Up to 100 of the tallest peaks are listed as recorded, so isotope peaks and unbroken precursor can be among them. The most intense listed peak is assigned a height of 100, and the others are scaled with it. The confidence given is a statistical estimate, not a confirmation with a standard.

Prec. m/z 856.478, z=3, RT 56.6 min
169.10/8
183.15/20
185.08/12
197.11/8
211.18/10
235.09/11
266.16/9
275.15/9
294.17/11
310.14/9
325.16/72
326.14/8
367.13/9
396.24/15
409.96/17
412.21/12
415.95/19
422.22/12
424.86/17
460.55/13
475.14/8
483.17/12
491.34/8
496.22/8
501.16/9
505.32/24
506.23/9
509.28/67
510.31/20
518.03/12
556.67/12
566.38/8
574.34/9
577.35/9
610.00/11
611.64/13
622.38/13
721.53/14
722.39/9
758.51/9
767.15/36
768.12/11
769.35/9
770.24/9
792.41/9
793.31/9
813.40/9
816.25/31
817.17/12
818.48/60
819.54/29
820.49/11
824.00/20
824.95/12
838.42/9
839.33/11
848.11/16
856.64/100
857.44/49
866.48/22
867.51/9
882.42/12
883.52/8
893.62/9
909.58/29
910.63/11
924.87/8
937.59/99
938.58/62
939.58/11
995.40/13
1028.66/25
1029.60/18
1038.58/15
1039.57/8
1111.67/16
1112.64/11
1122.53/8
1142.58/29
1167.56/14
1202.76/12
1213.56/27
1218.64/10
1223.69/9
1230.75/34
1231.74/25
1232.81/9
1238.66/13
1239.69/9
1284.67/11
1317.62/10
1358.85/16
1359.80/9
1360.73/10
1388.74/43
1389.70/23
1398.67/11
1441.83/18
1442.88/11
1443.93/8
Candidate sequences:
1. RPIPISTTAPPVQT(+79.97)PLPVIPHQK: 98%
Modifications: phosphorylation on T14
Chemical formula: C115H192N31O33P
Matched intensity: 42%
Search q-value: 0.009
Species: Homo sapiens
Peak annotations: 275.15 (y2); 409.96 (y7++); 412.21 (y3); 509.28 (y4); 510.31 (y4 13C); 518.03 (b10++); 566.38 (b11++); 577.35 (b5); 622.38 (y5); 721.53 (y6 or b14-H3PO4++); 767.15 (y14-H3PO4++ or y13++); 816.25 (y14++); 818.48 (y7); 819.54 (y7 13C); 824.00 (precursor-H3PO4+++); 866.48 (b8); 867.51 (b8 13C); 909.58 (a9); 924.87 (b18-H3PO4++); 937.59 (b9); 938.58 (b9 13C); 1028.66 (y9); 1111.67 (y10-H3PO4); 1112.64 (y10-H3PO4 13C); 1230.75 (b12); 1231.74 (b12 13C); 1358.85 (b13); 1359.80 (b13 13C); 1441.83 (b14-H3PO4); 1442.88 (b14-H3PO4 13C)

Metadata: This sample is of Homo sapiens origin. Conditions of this sample: material: skeletal muscle biopsy; clinical group: healthy (no neuromuscular disorder); extract: whole tissue protein lysate, tryptic digest. Peptides were produced with trypsin as the protease. Measured on Orbitrap Fusion Lumos (HCD). MS2 resolution: low (0.5 m/z tolerance).